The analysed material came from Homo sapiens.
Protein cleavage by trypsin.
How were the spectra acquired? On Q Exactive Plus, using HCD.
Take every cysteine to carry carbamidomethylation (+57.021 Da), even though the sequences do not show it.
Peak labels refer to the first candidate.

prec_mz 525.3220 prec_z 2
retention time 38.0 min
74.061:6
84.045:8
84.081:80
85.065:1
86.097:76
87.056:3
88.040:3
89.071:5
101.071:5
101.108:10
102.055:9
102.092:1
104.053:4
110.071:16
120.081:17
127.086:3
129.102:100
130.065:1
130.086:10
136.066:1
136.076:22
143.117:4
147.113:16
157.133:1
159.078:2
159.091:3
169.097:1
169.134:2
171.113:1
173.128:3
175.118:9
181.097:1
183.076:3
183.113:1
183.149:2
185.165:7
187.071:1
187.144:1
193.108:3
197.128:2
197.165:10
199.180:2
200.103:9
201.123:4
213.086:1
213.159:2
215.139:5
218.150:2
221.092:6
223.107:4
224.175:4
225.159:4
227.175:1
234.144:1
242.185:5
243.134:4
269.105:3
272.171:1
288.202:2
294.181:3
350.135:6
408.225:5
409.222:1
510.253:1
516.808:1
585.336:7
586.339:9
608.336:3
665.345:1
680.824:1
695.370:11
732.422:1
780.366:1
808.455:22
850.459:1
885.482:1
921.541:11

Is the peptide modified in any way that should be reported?
No, none to report.

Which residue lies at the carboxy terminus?
Lysine, symbol K.

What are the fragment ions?
147.113 -> y1, 294.181 -> y2, 408.225 -> y4, 608.336 -> y6, 695.370 -> y7, 808.455 -> y8, 921.541 -> y9, 242.185 -> b2, 129.102 -> y1-H2O, 130.086 -> y1-NH3, 224.175 -> b2-H2O, 225.159 -> b2-NH3, 101.108 -> a1, 516.808 -> prec-NH3 2+, 84.081 -> immonium K-NH3, 86.097 -> immonium L/I, 120.081 -> immonium F

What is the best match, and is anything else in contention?
KLLSSLGGFK (0.99)

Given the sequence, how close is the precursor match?
Calculation gives m/z 525.3213, hence an error of +1.3 ppm.

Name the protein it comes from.
Stalled ribosome sensor GCN1 (GCN1, Q92616), residues 590 to 599.

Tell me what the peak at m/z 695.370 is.
The peak at m/z 695.370 is assigned to y7, which represents the last 7 residues (SSLGGFK), charge 1+.

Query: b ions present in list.
b2.